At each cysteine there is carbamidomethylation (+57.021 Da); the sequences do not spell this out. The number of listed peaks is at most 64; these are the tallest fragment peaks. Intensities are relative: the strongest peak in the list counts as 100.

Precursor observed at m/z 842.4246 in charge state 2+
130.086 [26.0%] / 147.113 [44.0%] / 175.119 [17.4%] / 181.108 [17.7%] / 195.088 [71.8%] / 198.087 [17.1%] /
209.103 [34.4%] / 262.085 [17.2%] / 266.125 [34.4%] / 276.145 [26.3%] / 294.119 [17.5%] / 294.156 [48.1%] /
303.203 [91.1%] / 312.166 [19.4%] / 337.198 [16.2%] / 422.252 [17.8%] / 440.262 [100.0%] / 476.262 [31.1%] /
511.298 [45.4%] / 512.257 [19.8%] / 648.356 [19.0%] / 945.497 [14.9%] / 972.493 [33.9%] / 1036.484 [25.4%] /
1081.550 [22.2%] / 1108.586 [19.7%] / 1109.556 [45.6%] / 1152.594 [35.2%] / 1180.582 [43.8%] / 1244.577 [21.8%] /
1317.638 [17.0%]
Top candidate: NM(ox)ASRPYSIHAHGVK
Estimated probability: 99%
Lower-ranked matches: n/a
Precursor mass error: +2.1 ppm; Matched intensity: 76%; Bonds covered: 7 of 14; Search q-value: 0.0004; From protein: Ceruloplasmin (CP, F6PQ46); Neutral mass: 1682.835 Da; Order not shown by the fragments: N1-M2, A3-R5, P6-I9, G13-V14
What each peak is: y1-NH3 = 130.09, y1 = 147.11, internal-HA-CO = 181.11, internal-HG = 195.09, b2-CH4SO = 198.09, internal-HA = 209.10, b2 = 262.09, internal-AHG = 266.13, internal-HGV = 294.16, y3 = 303.20, y4-H2O = 422.25, y4 = 440.26, y5 = 511.30, b5-CH4SO = 512.26, y6 = 648.36, b9-CH4SO = 972.49, b9 = 1036.48, y10 = 1108.59, b11-CH4SO = 1180.58, b11 = 1244.58, b12-CH4SO = 1317.64

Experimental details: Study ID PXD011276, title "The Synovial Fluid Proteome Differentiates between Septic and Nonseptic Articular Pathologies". The sample is from Equus caballus. Synovial fluid treated with hyaluronidase, low-abundance proteins enriched with ProteoMiner beads, on-bead trypsin digestion with RapiGest; nano-LC C18 2 h gradient, Q Exactive HF positive DDA top12 HCD; Progenesis QI label-free quantification. Protease for the digest: trypsin.